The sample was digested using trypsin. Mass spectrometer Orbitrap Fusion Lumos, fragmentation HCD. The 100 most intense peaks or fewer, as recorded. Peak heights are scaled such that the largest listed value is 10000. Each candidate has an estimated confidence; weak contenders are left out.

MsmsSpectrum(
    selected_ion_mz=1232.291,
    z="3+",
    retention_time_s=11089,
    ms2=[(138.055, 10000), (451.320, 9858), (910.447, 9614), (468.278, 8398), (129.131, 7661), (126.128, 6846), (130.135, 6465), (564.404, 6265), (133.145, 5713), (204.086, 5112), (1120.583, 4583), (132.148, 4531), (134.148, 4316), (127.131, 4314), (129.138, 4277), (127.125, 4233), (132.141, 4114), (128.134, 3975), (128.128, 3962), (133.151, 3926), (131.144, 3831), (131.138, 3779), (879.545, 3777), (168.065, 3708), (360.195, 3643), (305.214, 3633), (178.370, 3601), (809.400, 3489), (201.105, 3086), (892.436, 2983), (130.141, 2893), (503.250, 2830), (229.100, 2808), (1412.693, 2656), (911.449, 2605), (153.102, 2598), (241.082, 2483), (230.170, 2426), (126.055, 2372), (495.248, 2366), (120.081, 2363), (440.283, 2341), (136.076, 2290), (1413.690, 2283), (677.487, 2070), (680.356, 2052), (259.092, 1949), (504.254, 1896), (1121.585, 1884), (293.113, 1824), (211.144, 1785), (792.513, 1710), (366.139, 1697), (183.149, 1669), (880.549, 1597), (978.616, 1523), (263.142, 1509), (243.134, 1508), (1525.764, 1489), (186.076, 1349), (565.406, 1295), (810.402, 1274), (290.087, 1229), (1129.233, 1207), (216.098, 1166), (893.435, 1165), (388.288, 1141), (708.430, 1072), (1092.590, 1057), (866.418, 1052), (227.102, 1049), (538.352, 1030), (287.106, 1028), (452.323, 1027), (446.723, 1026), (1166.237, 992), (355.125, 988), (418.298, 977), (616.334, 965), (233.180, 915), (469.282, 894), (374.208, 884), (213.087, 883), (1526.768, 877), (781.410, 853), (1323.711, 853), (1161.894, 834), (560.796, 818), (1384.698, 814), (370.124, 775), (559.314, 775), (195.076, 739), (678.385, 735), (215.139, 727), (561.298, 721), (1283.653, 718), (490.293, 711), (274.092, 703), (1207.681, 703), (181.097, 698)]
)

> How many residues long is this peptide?
Length: 26 residues.

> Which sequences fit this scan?
1) [TMTpro]-YPDETPLYEIFSQENLEDNDVSDILK[TMTpro] [very high, 99%]

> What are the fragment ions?
y1	451.320
y2	564.404
y3	677.487
y4	792.513
y5	879.545
y6	978.616
y8	1207.681
b1	468.278
b3	680.356
b4	809.400
b5	910.447
b7	1120.583
b8	1283.653
b9	1412.693
b10	1525.764
y21-17(2+)	1384.698
b5-18	892.436
a7	1092.590
int(PLY)	374.208
int(PLYE)	503.250
int(PLYEI)	616.334
Imm-F	120.081
Imm-Y	136.076
tag ion	305.214
tag reporter	126.128
tag reporter	127.125
tag reporter	127.131
tag reporter	128.128
tag reporter	128.134
tag reporter	129.131
tag reporter	129.138
tag reporter	130.135
tag reporter	130.141
tag reporter	131.138
tag reporter	131.144
tag reporter	132.141
tag reporter	132.148
tag reporter	133.145
tag reporter	133.151
tag reporter	134.148
y1 isotope	452.323
b1 isotope	469.282
int(PLYE) isotope	504.254
y2 isotope	565.406
b4 isotope	810.402
y5 isotope	880.549
b5-18 isotope	893.435
b5 isotope	911.449
b7 isotope	1121.585
b9 isotope	1413.690
b10 isotope	1526.768

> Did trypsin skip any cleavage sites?
There are none.

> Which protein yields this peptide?
RWD domain-containing protein 1 (Rwdd1, Q9CQK7), residues 60 to 85.

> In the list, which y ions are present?
y1, y2, y3, y4, y5, y6 and y8.